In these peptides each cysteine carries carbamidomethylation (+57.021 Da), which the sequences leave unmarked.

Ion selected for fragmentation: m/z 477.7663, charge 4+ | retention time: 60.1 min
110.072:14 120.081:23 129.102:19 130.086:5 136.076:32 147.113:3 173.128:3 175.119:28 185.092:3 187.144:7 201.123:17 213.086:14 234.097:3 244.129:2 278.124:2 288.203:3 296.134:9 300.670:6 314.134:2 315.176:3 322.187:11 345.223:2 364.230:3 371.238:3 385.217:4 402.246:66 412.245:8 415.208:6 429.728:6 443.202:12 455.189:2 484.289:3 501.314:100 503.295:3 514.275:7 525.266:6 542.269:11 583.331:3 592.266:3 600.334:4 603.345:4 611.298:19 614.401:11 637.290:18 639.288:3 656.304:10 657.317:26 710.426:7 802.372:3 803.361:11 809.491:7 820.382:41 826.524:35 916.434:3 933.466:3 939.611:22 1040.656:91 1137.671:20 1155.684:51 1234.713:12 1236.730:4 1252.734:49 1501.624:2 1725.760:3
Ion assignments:
y1 +R: 175.119
y3 +PV: 371.238
y6^2 +TVR: 364.230
y7 +V: 826.524
y8 +I: 939.611
y9 +T: 1040.656
y10 +D: 1155.684
y11 +P: 1252.734
b3 +GTH: 296.134
b4 +F: 443.202
b5 +V: 542.269
b6 +N: 656.304
y6-17: 710.426
y7-17: 809.491
y10-18: 1137.671
y11-18: 1234.713
b3-18: 278.124
b6-17: 639.288
a4: 415.208
a5: 514.275
internal VT-28: 173.128
internal PD-28: 185.092
internal VT: 201.123
internal PD: 213.086
internal PDT: 314.134
imm H: 110.072
imm F: 120.081
Putative peptide: GTHFVNPDTIVTVRPVR
Confidence in the match: 99%
Modifications: none; Molecular formula: C85H138N26O24; Calculated monoisotopic mass: 1907.0377 Da; Matched intensity: 51%; Bonds covered: 11 of 16; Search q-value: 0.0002; Protein match: Terribly reduced optic lobes, isoform BD (trol, A0ACD4DAU3); Protein's organism: Drosophila melanogaster; Neutral mass: 1907.036 Da
Probable second peptide in the scan: DLDKANYIVGGLR/3 at m/z 478.60, with y2 288.203, y3 345.223, y4 402.246, y5 501.314, y6 614.401, b6 657.317, b7 820.382, b8 933.466

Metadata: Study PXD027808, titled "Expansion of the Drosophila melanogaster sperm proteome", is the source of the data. The biological material was derived from Drosophila melanogaster. Peptides were produced with trypsin as the protease. Spectra were acquired on Q Exactive.